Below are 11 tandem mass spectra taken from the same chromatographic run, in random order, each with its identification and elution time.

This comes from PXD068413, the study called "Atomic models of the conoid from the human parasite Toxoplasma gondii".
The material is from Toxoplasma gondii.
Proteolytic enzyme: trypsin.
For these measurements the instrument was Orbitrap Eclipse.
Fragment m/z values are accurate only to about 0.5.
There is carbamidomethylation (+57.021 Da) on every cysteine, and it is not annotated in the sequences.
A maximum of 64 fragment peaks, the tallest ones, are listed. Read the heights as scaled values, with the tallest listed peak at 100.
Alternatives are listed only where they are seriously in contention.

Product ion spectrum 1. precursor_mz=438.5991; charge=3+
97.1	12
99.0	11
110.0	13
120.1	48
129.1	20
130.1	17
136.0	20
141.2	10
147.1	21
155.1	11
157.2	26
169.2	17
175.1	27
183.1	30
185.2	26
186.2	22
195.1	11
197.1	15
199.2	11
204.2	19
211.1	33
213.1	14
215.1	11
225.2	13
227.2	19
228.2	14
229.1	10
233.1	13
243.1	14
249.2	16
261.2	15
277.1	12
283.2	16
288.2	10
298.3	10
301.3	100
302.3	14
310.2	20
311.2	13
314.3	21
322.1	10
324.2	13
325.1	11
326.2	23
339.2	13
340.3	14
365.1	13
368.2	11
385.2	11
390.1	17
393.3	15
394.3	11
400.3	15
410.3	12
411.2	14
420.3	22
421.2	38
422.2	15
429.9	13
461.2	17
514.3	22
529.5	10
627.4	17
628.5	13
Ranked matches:
  ALEFLLLNVPGK - confident
Peak labels:
mz,ion
120.1,immonium F
129.1,y1-18
147.1,y1
157.2,a2
185.2,b2
204.2,y2
283.2,y3-18
301.3,y3
314.3,b3 or y6^2
400.3,y4
461.2,b4
514.3,y5
627.4,y6
Eluted at 92.2 min

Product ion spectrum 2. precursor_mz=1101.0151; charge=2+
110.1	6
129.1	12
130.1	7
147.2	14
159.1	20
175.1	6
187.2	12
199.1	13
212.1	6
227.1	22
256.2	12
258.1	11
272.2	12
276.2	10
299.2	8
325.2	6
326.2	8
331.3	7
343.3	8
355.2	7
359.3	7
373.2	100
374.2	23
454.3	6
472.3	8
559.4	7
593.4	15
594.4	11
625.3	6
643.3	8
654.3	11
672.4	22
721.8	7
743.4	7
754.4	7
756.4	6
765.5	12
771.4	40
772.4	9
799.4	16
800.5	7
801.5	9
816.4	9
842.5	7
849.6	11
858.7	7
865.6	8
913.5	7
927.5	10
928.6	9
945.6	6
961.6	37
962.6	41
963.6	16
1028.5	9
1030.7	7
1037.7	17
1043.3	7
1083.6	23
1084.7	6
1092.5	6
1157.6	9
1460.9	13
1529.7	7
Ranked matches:
  SVESDSGHQTEKDELSVPEK - confident
Peak labels:
mz,ion
110.1,immonium H
129.1,y1-18
147.2,y1
159.1,a2
187.2,b2
258.1,y2-18
276.2,y2
299.2,b3-17
355.2,y3-18
373.2,y3
374.2,y3 M+1
454.3,y4-18
472.3,y4
559.4,y5
643.3,b12^2
654.3,y6-18
672.4,y6
765.5,b14^2
771.4,a8
799.4,b8
800.5,b8 M+1
801.5,y7
842.5,y15^2
865.6,b16^2
927.5,b9
1028.5,b10
1157.6,b11
1529.7,b14
Eluted at 21.6 min

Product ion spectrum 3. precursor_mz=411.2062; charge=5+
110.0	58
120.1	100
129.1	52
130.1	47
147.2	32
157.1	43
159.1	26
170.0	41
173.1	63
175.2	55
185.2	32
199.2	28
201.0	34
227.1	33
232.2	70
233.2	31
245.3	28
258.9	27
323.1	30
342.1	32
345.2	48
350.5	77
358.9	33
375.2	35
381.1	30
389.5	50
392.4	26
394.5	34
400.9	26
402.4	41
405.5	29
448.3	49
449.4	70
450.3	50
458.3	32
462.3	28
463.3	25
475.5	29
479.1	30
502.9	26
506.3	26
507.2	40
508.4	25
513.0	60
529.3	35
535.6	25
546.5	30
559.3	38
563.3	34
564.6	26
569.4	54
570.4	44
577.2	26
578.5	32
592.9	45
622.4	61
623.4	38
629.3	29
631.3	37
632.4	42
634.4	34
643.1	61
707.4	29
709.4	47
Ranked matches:
  QREREPFPDEHNATLGR - confident
Peak labels:
mz,ion
110.0,immonium H
120.1,immonium F
175.2,y1
232.2,y2
345.2,y3
449.4,y8^2
546.5,y10-18^2
578.5,b9^2
631.3,y6
643.1,b10^2
Eluted at 21.1 min

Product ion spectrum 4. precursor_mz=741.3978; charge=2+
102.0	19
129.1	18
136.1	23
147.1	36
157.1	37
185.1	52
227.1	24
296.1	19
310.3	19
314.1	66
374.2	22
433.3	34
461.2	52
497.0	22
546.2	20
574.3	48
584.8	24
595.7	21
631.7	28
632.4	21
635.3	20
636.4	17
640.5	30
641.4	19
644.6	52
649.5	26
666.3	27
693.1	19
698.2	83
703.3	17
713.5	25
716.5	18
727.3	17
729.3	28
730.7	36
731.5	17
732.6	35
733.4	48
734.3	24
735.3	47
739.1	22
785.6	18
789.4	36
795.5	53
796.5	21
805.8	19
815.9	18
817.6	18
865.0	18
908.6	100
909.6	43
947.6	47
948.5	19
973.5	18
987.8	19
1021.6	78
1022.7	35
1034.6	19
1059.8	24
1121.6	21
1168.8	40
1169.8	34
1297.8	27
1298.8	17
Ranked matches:
  SPEFIIEKDLYK - confident
Peak labels:
mz,ion
129.1,y1-18
136.1,immonium Y
147.1,y1
157.1,a2
185.1,b2
296.1,b3-18
310.3,y2
314.1,b3
461.2,b4
574.3,b5
584.8,y9^2
649.5,y10^2
666.3,y5
698.2,y11^2
732.6,parent-18^2
795.5,y6
796.5,y6 M+1
908.6,y7
909.6,y7 M+1
1021.6,y8
1022.7,y8 M+1
1168.8,y9
1169.8,y9 M+1
1297.8,y10
1298.8,y10 M+1
Eluted at 61.0 min

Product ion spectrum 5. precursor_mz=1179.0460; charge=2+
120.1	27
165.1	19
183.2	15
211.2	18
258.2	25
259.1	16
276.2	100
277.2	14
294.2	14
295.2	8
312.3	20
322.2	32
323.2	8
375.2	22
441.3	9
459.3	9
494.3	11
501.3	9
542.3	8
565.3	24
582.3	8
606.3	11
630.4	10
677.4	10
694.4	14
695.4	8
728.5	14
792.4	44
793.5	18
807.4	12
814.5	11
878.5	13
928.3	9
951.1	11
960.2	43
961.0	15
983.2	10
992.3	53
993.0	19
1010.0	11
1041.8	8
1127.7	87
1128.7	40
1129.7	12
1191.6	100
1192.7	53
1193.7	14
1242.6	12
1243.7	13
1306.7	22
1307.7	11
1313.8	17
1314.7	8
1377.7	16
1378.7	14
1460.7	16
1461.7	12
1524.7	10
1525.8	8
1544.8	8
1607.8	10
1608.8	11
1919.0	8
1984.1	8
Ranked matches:
  FQVPLTFM[+15.9949]ADPSEALEAGDM[+15.9949]R - confident
Peak labels:
mz,ion
258.2,b2-18
276.2,b2
322.2,y2
375.2,b3
494.3,y4
565.3,y5
677.4,y6-17
694.4,y6
695.4,y6 M+1
807.4,y7
878.5,y8
983.2,y18-18^2
992.3,y18^2
1041.8,y19^2
1191.6,y11
1192.7,y11 M+1
1306.7,y12
1307.7,y12 M+1
1377.7,y13
1378.7,y13 M+1
1524.7,y14
1525.8,y14 M+1
Eluted at 88.3 min

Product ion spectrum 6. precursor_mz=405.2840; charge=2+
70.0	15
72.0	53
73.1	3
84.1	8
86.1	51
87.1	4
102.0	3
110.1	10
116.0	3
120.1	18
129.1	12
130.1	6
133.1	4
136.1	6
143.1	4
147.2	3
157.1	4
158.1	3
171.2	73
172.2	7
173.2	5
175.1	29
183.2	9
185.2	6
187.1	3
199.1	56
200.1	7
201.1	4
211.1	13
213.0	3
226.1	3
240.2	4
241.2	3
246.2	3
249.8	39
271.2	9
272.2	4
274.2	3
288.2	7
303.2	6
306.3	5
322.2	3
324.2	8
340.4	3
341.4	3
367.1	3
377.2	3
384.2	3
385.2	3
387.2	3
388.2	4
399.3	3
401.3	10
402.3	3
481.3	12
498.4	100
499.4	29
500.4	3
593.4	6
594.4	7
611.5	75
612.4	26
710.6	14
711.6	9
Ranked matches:
  VVLPLIR - confident
Peak labels:
mz,ion
70.0,immonium P
86.1,immonium L/I
171.2,a2
175.1,y1
199.1,b2
249.8,y4^2
271.2,y2-17
288.2,y2
401.3,y3
402.3,y3 M+1
481.3,y4-17
498.4,y4
499.4,y4 M+1
593.4,y5-18
594.4,y5-17
611.5,y5
612.4,y5 M+1
710.6,y6
711.6,y6 M+1
Eluted at 61.0 min

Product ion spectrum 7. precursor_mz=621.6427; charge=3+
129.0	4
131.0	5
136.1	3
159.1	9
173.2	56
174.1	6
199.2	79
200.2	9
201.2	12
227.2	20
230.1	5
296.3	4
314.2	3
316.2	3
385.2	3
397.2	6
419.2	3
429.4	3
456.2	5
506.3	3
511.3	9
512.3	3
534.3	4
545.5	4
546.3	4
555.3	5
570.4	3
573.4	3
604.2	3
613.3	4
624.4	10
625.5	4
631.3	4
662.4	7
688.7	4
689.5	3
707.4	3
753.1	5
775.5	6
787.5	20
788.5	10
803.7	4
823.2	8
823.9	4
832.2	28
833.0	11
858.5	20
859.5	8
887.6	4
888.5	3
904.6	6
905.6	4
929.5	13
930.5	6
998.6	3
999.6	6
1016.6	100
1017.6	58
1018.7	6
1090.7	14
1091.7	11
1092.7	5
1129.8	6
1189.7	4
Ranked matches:
  SLGTEDAVWEIKDNTGK - confident
Peak labels:
mz,ion
159.1,immonium W
173.2,a2
201.2,b2
419.2,y4
534.3,y5
662.4,y6
688.7,y12^2
753.1,y13^2
775.5,y7
803.7,y14^2
832.2,y15^2
887.6,y8-17
904.6,y8
905.6,y8 M+1
1090.7,y9
1091.7,y9 M+1
1189.7,y10
Eluted at 55.6 min

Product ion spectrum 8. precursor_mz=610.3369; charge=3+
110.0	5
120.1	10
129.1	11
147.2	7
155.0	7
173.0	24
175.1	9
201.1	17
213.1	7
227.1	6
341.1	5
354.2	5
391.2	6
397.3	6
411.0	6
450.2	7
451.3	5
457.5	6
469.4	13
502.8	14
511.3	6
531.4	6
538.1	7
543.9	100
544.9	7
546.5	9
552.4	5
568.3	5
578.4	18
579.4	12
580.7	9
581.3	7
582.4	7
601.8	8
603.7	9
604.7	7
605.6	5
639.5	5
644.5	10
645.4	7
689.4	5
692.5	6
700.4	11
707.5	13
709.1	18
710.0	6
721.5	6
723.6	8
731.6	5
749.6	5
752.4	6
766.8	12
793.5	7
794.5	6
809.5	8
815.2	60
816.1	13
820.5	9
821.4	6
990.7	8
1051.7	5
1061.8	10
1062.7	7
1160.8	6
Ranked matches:
  AEPDQKVAGLLEQFKR - confident
Peak labels:
mz,ion
120.1,immonium F
173.0,a2
175.1,y1
201.1,b2
450.2,y3
531.4,y9^2
543.9,y14^3
578.4,y4
689.4,y5-18
707.5,y5
709.1,y12^2
766.8,y13^2
815.2,y14^2
820.5,y6
990.7,y8
1061.8,y9
1062.7,y9 M+1
1160.8,y10
Eluted at 62.5 min

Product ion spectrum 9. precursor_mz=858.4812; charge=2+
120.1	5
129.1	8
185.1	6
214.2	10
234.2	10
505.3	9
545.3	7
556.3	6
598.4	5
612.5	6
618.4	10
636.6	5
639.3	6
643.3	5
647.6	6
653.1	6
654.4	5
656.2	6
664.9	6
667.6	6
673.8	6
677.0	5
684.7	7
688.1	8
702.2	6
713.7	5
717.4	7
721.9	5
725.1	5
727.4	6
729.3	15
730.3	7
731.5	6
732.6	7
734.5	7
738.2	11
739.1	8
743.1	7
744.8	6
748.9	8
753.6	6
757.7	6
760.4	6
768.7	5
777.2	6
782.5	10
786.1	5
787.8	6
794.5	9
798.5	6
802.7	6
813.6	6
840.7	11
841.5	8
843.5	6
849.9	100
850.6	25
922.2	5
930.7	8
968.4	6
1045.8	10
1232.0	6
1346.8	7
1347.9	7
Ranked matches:
  QLQDSVDKALLASLSK - confident
Peak labels:
mz,ion
129.1,y1-18
214.2,a2
234.2,y2
505.3,y5
618.4,y6
643.3,a6
738.2,y14^2
794.5,y15^2
802.7,y8
849.9,parent-18^2
930.7,y9
968.4,b9-17
1045.8,y10
1232.0,y12
1346.8,y13
1347.9,y13 M+1
Eluted at 74.5 min

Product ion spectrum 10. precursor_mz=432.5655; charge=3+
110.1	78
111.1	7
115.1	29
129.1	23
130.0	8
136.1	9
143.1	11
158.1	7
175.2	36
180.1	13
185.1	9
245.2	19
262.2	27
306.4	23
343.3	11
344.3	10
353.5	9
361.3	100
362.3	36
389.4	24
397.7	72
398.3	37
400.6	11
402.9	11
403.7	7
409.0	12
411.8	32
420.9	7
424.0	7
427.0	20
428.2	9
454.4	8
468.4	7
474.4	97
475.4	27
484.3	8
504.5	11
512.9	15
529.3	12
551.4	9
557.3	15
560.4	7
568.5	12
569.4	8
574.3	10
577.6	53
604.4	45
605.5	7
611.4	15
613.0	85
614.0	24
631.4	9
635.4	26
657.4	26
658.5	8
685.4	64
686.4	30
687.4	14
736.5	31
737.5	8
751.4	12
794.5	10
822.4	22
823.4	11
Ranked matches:
  AAEREQHLVSR - confident
Peak labels:
mz,ion
110.1,immonium H
115.1,a2
143.1,b2
158.1,y1-17
175.2,y1
245.2,y2-17
262.2,y2
306.4,y5^2
343.3,b6^2 or y3-18
361.3,y3
411.8,b7^2
428.2,b4
468.4,b8^2
474.4,y4
475.4,y4 M+1
512.9,y8^2
557.3,b5
577.6,y9^2
611.4,y5
613.0,y10^2
685.4,b6
686.4,b6 M+1
822.4,b7
823.4,b7 M+1
Eluted at 12.6 min

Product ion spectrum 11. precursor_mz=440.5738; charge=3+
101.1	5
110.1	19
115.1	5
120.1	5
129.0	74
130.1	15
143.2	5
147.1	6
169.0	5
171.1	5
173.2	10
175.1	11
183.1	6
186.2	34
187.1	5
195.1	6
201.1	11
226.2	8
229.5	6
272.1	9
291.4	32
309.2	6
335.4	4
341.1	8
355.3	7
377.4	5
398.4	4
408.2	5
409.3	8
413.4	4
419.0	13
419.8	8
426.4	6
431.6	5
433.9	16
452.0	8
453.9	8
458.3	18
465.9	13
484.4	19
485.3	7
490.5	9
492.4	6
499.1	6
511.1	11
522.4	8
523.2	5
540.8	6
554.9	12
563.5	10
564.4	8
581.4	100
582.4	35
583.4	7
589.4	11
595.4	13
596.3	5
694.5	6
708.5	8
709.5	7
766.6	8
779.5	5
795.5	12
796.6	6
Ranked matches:
  EAVPQTVHPVSR - confident
Peak labels:
mz,ion
110.1,immonium H
173.2,a2
175.1,y1
183.1,b2-18
201.1,b2
272.1,a3
398.4,y7^2
458.3,y4
511.1,y9^2
595.4,y5
596.3,y5 M+1
694.5,y6
795.5,y7
796.6,y7 M+1
Eluted at 18.6 min